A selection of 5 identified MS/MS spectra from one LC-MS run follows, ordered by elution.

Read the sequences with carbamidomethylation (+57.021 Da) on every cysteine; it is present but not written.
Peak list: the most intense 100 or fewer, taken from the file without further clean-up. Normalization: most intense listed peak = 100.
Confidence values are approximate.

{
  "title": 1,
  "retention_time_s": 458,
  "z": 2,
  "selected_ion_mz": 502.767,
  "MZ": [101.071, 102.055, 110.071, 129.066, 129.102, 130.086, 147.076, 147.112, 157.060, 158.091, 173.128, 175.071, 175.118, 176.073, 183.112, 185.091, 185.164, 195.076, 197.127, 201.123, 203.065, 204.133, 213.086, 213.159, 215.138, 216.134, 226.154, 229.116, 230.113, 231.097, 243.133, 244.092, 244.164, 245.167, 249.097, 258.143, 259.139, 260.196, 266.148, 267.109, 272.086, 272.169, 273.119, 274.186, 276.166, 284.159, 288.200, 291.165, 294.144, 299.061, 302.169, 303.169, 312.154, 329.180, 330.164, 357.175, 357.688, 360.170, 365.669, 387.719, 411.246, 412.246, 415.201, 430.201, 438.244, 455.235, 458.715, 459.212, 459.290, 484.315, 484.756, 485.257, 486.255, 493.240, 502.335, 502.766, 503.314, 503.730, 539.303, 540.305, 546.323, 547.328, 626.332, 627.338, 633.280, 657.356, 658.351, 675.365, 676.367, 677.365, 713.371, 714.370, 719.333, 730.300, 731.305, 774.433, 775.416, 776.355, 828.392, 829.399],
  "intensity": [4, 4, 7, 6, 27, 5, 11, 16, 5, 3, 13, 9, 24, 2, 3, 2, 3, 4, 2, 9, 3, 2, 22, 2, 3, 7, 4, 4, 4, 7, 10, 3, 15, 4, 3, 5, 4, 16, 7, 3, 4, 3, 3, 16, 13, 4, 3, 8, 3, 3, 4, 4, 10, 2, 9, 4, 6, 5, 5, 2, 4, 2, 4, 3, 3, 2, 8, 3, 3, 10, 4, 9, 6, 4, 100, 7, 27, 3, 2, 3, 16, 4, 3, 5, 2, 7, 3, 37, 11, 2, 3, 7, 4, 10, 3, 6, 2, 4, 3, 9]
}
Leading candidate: (+42.01)-STVESSKPK, 0.99
Marked peaks: 102.055 = a(1), 129.102 = y(1)-H2O, 130.086 = y(1)-NH3, 147.112 = y(1), 213.086 = b(2)-H2O, 226.154 = y(2)-H2O, 231.097 = b(2), 244.164 = y(2), 245.167 = y(2) isotope, 302.169 = a(3), 312.154 = b(3)-H2O, 329.180 = y(6)-H2O²⁺, 330.164 = b(3), 387.719 = y(7)²⁺, 438.244 = y(8)²⁺, 459.290 = y(4), 502.766 = p²⁺, 546.323 = y(5), 547.328 = y(5) isotope, 657.356 = y(6)-H2O, 675.365 = y(6), 676.367 = y(6) isotope, 677.365 = y(6) 2nd isotope, 774.433 = y(7)

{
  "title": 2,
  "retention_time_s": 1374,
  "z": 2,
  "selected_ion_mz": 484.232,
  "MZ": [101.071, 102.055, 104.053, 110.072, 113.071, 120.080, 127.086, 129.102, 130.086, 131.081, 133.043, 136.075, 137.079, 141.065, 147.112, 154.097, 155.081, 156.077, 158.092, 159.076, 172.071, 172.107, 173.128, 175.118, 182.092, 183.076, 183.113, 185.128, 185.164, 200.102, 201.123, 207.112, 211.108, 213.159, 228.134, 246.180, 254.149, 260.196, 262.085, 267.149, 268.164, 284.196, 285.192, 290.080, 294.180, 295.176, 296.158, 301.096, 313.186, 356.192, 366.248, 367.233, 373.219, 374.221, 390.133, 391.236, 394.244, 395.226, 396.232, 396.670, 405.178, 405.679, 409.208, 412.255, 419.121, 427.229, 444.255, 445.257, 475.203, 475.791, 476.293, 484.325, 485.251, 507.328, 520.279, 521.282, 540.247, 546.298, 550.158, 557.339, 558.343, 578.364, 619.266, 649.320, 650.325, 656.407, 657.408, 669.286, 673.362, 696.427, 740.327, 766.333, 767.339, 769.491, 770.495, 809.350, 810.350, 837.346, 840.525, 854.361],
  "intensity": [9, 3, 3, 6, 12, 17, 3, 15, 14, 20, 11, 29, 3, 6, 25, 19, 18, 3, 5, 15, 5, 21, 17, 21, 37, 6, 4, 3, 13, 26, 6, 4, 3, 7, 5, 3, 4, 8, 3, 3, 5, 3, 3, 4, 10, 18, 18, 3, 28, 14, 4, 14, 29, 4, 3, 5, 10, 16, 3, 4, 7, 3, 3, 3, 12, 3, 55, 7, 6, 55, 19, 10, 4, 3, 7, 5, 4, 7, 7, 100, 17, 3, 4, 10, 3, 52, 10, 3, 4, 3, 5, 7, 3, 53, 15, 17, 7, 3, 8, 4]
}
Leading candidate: LNAEMDFK, 0.90
Marked peaks: 102.055 = E immonium, 104.053 = M immonium, 120.080 = F immonium, 129.102 = y(1)-H2O, 130.086 = y(1)-NH3, 147.112 = y(1), 211.108 = b(2)-NH3, 228.134 = b(2), 294.180 = y(2), 409.208 = y(3), 540.247 = y(4), 669.286 = y(5), 740.327 = y(6), 837.346 = y(7)-NH3, 854.361 = y(7)

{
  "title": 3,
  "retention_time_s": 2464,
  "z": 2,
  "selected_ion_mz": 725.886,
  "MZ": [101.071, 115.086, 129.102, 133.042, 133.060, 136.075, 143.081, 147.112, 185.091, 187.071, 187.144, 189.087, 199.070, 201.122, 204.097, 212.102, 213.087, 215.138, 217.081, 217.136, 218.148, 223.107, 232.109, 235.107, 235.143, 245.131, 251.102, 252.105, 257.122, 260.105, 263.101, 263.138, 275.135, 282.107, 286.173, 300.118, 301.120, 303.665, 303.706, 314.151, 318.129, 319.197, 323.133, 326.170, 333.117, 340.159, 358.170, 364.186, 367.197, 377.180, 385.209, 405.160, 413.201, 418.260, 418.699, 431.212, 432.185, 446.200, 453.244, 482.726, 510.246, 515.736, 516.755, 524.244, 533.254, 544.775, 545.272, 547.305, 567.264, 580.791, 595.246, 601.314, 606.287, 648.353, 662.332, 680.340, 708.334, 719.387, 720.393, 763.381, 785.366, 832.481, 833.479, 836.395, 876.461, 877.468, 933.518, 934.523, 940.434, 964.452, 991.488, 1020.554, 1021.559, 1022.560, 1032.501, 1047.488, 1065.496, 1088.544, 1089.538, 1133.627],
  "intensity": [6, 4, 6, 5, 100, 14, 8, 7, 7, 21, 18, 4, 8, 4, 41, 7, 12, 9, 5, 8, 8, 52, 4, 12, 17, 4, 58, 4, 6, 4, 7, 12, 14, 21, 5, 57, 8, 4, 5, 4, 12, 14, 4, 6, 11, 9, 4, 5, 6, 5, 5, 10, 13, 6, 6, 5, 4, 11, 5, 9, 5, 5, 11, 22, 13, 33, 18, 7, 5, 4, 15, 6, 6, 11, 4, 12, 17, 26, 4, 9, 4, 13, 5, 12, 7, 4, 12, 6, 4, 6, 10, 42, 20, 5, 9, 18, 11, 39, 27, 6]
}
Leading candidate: DTTISTLATEVTAK, 0.99
Marked peaks: 129.102 = y(1)-H2O, 147.112 = y(1), 189.087 = a(2), 199.070 = b(2)-H2O, 201.122 = y(2)-NH3, 217.081 = b(2), 218.148 = y(2), 286.173 = internal TLA, 300.118 = b(3)-H2O, 301.120 = b(3)-H2O isotope, 318.129 = b(3), 319.197 = y(3), 413.201 = b(4)-H2O, 418.260 = y(4), 431.212 = b(4), 547.305 = y(5), 648.353 = y(6), 719.387 = y(7), 720.393 = y(7) isotope, 832.481 = y(8), 833.479 = y(8) isotope, 933.518 = y(9), 934.523 = y(9) isotope, 1020.554 = y(10), 1021.559 = y(10) isotope, 1022.560 = y(10) 2nd isotope, 1133.627 = y(11)

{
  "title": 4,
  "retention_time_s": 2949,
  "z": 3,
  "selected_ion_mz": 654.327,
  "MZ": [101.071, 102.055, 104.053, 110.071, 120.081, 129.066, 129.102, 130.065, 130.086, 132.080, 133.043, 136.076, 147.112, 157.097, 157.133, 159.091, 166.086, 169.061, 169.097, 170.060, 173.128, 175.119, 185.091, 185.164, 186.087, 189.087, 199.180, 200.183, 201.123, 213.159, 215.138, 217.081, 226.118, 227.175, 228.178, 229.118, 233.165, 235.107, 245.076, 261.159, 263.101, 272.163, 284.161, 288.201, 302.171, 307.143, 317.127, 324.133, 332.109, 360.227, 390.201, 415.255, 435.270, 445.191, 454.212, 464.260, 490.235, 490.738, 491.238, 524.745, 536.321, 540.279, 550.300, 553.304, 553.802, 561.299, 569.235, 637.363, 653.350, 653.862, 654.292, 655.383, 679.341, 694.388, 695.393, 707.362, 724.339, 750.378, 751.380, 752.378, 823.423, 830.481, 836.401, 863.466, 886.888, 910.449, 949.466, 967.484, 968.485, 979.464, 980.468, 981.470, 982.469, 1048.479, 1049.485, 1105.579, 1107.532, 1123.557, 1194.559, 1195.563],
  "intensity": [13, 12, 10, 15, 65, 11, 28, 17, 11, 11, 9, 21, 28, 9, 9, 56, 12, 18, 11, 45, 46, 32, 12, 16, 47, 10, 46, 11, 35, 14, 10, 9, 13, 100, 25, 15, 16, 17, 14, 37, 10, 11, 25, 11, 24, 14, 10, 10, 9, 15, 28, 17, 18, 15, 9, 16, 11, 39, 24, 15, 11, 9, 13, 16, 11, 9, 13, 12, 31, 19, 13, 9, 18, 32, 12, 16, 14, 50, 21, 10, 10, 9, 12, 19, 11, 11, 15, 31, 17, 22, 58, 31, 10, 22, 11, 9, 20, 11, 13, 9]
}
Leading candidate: STIIVPAGSSPDEGWAAFR, 0.90
Marked peaks: 102.055 = E immonium, 120.081 = F immonium, 159.091 = W immonium, 175.119 = y(1), 189.087 = b(2), 284.161 = b(3)-H2O, 302.171 = b(3), 415.255 = b(4), 464.260 = y(4), 524.745 = y(9)²⁺, 707.362 = y(6), 724.339 = y(14)²⁺, 836.401 = y(7), 1048.479 = y(9), 1049.485 = y(9) isotope

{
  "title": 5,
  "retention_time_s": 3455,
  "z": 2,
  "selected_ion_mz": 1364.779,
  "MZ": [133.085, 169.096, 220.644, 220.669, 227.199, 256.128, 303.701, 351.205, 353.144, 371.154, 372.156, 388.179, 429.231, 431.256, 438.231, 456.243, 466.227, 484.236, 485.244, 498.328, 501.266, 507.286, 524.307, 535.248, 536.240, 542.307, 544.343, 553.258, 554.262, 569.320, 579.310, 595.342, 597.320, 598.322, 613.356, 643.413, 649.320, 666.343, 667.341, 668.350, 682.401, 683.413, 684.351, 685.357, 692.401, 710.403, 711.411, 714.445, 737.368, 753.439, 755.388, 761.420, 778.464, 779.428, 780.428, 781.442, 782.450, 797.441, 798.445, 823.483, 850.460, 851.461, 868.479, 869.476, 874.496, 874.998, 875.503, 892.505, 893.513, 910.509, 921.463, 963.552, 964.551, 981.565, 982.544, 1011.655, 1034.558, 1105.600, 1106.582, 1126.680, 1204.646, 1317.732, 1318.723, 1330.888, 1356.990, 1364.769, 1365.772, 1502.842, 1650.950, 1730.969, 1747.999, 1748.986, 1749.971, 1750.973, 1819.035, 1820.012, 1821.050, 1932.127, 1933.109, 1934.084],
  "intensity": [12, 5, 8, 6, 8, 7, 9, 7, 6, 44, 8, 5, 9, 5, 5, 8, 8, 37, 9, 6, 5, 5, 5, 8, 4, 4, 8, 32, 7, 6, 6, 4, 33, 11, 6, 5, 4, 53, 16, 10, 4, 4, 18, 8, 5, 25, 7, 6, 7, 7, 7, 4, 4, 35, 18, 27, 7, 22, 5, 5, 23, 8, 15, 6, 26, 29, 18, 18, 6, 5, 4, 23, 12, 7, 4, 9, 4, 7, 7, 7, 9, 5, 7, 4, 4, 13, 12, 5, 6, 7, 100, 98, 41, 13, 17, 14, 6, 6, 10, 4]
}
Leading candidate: SLPASDLILAPPVNVDDLALAVINAVK, 0.99
Marked peaks: 169.096 = internal PA, 256.128 = internal PAS, 351.205 = b(4)-H2O, 371.154 = internal PASD, 372.156 = internal PASD isotope, 429.231 = internal SDLI, 431.256 = y(4), 438.231 = b(5)-H2O, 456.243 = b(5), 484.236 = internal PASDL, 485.244 = internal PASDL isotope, 544.343 = y(5), 553.258 = b(6)-H2O, 554.262 = b(6)-H2O isotope, 597.320 = internal PASDLI, 598.322 = internal PASDLI isotope, 643.413 = y(6), 666.343 = b(7)-H2O, 667.341 = b(7)-H2O isotope, 668.350 = b(7)-H2O 2nd isotope, 684.351 = b(7), 685.357 = b(7) isotope, 714.445 = y(7), 779.428 = b(8)-H2O, 780.428 = b(8)-H2O isotope, 797.441 = b(8), 798.445 = b(8) isotope, 874.496 = y(17)²⁺, 874.998 = y(17)²⁺ isotope, 875.503 = y(17)²⁺ 2nd isotope, 892.505 = b(9)-H2O, 893.513 = b(9)-H2O isotope, 910.509 = b(9), 963.552 = b(10)-H2O, 964.551 = b(10)-H2O isotope, 981.565 = b(10), 1011.655 = y(10), 1126.680 = y(11), 1364.769 = p²⁺, 1650.950 = y(16), 1730.969 = y(17)-NH3, 1747.999 = y(17), 1819.035 = y(18), 1932.127 = y(19)

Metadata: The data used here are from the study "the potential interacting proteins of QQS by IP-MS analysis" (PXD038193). Derived from Arabidopsis thaliana. Conditions of this sample: material: anthers; time: flower stage 12-15; genotype: QQS overexpression (35S:QQS-Flag); extract: anti-FLAG immunoprecipitation. Digestion enzyme: trypsin. Recorded with HCD fragmentation (instrument: LTQ).